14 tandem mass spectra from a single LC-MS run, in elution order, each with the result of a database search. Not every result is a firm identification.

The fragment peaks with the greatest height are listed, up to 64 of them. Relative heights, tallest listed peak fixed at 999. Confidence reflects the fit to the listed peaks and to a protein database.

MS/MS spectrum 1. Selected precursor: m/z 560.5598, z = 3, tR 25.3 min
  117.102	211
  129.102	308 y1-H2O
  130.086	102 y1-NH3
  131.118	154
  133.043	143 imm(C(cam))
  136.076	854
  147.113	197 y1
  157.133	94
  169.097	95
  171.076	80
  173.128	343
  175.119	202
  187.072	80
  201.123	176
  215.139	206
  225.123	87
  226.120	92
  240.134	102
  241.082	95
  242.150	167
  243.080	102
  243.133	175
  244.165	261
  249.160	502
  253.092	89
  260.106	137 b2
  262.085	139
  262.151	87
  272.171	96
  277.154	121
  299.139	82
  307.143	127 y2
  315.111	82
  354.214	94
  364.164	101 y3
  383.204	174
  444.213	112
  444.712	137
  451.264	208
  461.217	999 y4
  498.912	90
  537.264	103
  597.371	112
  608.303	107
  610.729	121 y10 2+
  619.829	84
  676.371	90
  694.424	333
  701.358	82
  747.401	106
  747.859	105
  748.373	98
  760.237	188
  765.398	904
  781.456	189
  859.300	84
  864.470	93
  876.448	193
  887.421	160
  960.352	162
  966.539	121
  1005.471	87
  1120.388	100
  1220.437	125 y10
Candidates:
1) VC[Carbamidomethyl]TVTC[Carbamidomethyl]MDHDPGC[Carbamidomethyl]K (probable)
Bond coverage: 6 of 13
Residues whose order the peaks leave open: V1-C2, T3-V4, T5-D10

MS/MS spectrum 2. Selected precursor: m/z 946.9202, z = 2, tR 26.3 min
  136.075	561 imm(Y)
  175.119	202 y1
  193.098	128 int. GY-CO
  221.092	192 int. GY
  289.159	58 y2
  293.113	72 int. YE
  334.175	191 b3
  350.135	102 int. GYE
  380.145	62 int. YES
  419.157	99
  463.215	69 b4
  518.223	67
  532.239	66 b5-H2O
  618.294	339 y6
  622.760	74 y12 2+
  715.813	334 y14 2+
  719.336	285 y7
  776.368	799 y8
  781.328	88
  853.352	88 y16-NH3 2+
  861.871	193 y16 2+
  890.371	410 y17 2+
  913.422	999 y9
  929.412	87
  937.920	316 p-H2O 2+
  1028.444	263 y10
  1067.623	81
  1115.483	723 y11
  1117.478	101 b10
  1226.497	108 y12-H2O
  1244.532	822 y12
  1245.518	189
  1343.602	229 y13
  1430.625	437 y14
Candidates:
1) IGYESVESDHGTGGNTNR (secure)
Bond coverage: 14 of 17
Residues whose order the peaks leave open: G13-T16

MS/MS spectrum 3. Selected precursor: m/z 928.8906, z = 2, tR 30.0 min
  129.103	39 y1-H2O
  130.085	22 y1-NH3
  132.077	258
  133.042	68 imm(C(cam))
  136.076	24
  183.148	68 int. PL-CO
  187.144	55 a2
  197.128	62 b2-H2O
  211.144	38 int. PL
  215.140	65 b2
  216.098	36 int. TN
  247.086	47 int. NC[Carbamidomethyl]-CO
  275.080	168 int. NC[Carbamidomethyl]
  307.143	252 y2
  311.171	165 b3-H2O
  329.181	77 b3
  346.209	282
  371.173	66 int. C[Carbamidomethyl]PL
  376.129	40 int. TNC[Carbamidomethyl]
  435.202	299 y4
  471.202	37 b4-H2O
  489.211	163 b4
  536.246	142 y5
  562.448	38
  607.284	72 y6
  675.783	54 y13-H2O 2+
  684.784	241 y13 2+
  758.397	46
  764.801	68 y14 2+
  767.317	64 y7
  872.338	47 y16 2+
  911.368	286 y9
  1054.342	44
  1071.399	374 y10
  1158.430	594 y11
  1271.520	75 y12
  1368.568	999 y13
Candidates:
1) LTNC[Carbamidomethyl]PLSC[Carbamidomethyl]GSC[Carbamidomethyl]ATGAC[Carbamidomethyl]K (secure)
Bond coverage: 13 of 16
Residues whose order the peaks leave open: G9-S10, G14-A15, C16-K17

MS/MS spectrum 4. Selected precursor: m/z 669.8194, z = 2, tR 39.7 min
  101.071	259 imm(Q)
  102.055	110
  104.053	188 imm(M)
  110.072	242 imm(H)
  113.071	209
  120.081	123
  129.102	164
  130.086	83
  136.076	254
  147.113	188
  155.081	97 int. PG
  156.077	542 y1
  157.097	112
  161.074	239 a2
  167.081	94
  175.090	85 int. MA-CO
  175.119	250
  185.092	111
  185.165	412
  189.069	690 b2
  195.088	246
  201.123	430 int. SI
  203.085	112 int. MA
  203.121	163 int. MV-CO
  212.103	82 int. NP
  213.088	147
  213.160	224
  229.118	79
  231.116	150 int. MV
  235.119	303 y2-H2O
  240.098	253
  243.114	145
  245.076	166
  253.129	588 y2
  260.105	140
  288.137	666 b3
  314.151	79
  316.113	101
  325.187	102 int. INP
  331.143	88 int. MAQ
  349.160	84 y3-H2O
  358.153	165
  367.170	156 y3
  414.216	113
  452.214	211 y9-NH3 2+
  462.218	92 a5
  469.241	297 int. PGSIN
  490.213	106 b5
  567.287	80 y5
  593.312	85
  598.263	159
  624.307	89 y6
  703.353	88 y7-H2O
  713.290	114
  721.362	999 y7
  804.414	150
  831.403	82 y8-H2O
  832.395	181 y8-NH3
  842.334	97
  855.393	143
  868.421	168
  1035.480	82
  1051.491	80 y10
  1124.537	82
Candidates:
1) GMVMAQPGSINPH (secure)
Bond coverage: 9 of 12
Residues whose order the peaks leave open: G1-M2, M4-A5, S9-I10

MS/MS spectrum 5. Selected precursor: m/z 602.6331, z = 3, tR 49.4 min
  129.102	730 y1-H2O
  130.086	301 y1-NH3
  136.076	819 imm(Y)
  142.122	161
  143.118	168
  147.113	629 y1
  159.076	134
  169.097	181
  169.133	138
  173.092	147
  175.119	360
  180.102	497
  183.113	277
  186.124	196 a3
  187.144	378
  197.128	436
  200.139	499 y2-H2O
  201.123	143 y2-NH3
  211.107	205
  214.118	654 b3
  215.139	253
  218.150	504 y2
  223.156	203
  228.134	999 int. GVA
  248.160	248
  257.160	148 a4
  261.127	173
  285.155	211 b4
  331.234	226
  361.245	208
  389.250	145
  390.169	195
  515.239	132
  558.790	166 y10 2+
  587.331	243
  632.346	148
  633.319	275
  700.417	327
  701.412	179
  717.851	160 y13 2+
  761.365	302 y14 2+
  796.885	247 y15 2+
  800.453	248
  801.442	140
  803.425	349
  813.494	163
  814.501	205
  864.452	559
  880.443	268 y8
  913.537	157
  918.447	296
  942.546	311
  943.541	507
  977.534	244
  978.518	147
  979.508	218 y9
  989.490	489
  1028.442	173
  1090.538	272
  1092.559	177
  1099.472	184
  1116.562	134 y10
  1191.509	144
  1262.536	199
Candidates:
1) GGVASGFNHVE[Methyl]EGAYVAK (outside chance)
2) GGVASGFNHVEE[Methyl]GAYVAK (outside chance)
The peaks do not settle the modification site.

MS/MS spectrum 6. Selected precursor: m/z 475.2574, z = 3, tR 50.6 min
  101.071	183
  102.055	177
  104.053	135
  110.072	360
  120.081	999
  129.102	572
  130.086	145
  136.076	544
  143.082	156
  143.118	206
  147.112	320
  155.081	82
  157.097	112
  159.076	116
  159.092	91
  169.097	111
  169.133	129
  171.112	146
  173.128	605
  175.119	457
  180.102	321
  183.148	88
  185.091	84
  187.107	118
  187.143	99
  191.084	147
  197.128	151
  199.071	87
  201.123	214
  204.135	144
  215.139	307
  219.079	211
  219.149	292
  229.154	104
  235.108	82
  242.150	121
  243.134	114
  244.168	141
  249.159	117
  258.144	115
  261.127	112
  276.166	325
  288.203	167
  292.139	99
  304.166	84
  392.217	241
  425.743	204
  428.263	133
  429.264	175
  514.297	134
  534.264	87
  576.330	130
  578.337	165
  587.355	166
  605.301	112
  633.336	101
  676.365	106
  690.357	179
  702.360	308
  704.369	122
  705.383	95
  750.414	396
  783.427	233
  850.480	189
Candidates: none found

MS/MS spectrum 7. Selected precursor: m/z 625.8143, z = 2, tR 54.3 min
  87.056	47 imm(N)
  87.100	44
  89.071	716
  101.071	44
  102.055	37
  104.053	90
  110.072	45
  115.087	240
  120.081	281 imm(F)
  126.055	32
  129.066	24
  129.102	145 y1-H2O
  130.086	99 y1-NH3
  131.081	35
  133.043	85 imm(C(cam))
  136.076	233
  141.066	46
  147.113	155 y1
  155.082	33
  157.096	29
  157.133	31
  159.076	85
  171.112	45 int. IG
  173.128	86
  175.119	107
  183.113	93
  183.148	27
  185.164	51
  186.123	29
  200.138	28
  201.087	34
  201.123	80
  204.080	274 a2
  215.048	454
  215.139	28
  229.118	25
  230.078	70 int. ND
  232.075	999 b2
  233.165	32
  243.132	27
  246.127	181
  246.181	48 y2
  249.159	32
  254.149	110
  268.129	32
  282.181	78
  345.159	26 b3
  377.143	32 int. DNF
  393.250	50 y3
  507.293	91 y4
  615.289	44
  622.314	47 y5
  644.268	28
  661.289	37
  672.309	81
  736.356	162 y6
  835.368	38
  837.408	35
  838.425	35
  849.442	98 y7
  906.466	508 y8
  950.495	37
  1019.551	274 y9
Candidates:
1) AC[Carbamidomethyl]IGLNDNFVK (secure)
Bond coverage: 9 of 10
Residues whose order the peaks leave open: A1-C2

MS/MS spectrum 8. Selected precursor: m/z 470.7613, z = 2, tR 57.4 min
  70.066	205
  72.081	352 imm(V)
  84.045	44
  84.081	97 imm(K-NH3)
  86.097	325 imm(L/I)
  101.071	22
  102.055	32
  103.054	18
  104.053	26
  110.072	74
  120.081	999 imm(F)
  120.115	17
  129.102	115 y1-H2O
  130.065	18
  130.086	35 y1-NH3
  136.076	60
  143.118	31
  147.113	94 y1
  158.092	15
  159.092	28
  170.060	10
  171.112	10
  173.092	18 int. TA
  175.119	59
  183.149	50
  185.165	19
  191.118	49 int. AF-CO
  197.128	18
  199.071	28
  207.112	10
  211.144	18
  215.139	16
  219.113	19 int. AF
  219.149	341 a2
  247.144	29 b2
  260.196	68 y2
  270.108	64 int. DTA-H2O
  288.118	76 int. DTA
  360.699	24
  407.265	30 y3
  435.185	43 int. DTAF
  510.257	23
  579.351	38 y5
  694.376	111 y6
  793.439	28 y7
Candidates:
1) FVDTAFLK (probable)
Bond coverage: 6 of 7
Residues whose order the peaks leave open: T4-A5

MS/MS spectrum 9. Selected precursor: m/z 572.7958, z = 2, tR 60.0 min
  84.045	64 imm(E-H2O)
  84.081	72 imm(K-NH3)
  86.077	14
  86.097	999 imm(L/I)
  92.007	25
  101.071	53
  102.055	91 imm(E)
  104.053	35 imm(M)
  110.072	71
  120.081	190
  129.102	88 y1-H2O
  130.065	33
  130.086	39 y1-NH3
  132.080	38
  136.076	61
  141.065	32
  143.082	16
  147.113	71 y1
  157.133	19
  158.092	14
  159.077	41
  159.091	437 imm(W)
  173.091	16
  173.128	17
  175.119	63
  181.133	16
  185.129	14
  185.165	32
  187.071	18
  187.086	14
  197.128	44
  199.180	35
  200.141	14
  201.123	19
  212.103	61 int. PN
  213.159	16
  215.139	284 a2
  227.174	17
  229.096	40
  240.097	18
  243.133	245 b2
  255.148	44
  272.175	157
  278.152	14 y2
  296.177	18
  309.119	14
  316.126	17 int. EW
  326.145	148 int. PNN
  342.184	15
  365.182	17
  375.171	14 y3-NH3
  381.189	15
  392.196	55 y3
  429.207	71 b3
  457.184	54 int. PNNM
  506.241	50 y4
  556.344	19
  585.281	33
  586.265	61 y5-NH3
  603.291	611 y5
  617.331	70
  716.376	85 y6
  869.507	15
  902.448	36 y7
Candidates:
1) IEWIPNNMK (secure)
Bond coverage: 7 of 8
Residues whose order the peaks leave open: I1-E2

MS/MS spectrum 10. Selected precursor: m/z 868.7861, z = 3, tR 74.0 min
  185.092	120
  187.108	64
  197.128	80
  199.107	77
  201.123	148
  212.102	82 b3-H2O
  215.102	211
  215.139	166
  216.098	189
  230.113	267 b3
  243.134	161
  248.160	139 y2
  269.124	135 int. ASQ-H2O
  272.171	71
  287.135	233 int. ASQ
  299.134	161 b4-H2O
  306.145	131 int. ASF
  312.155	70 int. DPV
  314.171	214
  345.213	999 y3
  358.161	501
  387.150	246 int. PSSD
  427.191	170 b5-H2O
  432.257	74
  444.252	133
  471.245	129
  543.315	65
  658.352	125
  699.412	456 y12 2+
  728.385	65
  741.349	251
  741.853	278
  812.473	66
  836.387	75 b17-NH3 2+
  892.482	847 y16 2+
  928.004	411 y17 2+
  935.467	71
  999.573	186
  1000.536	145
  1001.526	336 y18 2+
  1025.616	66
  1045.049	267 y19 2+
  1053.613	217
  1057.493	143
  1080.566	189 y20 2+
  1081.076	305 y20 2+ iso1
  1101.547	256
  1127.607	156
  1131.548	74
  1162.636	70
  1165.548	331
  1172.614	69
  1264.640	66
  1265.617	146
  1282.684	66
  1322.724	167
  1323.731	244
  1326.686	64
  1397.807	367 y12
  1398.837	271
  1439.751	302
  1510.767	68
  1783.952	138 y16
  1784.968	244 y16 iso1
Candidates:
1) SAASQASFAPSSDPVERPITFLPTK (probable)
Bond coverage: 9 of 24
Residues whose order the peaks leave open: S1-A3, S4-Q5, P10-D13, P14-L22, T24-K25

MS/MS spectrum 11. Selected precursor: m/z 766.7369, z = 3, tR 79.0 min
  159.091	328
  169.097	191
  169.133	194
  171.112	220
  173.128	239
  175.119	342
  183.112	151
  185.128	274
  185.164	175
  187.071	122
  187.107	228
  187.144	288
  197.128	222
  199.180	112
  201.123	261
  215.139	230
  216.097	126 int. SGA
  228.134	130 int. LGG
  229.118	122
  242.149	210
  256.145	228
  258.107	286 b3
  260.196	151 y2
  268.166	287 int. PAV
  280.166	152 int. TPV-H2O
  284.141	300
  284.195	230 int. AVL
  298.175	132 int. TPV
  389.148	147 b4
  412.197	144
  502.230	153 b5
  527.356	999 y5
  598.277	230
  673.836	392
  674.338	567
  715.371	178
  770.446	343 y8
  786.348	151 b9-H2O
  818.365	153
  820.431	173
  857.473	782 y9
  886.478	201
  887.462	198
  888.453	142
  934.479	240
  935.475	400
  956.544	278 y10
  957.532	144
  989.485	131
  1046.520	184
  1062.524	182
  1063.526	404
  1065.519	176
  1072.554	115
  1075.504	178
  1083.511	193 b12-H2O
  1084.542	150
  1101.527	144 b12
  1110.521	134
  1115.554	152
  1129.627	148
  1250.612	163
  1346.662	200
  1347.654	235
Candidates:
1) AGEMLGGSTPVTLQVSGADPAVLK (probable)
Bond coverage: 9 of 23
Residues whose order the peaks leave open: A1-E3, G6-T12, L13-Q14, G17-D19, P20-V22, L23-K24

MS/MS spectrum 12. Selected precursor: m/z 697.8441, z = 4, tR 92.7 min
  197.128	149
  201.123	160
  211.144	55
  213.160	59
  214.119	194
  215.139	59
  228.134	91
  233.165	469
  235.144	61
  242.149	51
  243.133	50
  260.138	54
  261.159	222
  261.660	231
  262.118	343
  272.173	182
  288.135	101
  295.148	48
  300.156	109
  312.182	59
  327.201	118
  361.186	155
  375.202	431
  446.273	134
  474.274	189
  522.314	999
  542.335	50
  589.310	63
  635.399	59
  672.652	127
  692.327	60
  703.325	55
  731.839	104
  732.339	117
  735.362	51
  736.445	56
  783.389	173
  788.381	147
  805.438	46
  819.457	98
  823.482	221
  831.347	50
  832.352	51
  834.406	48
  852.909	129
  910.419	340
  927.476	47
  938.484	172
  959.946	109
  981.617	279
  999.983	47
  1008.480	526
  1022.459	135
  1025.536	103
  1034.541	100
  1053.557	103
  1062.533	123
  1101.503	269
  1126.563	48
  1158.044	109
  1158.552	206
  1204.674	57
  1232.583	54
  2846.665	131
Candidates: unknown

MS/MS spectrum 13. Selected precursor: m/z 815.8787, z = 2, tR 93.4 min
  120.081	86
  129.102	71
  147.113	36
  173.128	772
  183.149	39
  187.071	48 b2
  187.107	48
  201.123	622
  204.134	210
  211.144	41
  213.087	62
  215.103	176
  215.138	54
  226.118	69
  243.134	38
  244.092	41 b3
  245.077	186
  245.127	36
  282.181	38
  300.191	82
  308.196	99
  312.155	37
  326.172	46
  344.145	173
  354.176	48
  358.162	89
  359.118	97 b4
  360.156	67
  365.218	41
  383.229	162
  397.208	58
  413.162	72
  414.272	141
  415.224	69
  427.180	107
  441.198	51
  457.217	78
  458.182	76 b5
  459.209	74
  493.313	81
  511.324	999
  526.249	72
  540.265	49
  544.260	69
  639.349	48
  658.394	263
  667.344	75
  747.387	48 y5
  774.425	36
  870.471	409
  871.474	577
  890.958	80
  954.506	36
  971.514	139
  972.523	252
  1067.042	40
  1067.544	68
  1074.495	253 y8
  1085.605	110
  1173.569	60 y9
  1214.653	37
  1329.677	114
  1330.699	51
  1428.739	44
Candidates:
1) DAGDVVPDDWLW[Oxidation]AR (outside chance)
2) DAGDVVPDDW[Oxidation]LWAR (outside chance)
The peaks do not settle the modification site.

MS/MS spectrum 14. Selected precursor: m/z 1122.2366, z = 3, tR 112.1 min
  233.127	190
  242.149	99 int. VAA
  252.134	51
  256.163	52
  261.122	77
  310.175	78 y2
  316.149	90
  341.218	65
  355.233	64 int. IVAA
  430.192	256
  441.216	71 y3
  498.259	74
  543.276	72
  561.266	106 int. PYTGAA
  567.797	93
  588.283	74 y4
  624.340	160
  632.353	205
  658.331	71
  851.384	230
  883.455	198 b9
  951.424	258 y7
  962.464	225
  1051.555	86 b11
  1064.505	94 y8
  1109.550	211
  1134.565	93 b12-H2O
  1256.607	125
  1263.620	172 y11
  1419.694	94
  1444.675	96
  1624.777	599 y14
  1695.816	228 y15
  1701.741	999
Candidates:
1) IIVAANADDPATLQYIAPYTGAALAEYFMYK (probable)
Bond coverage: 10 of 30
Residues whose order the peaks leave open: I1-D9, P10-A11, T12-I16, P18-T20, G21-A23, A25-Y27, Y30-K31

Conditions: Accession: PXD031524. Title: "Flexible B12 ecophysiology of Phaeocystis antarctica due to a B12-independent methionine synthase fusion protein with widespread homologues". The origin of the sample is Phaeocystis antarctica. The study examines how the Antarctic haptophyte Phaeocystis antarctica responds to a matrix of iron and vitamin B12 conditions, testing whether it requires B12. Cultures were analysed by label-free shotgun proteomics with proteogenomics, which detected a B12-independent methionine synthase fusion protein (MetE-fusion). Proteolysis: trypsin. Data were collected on Q Exactive.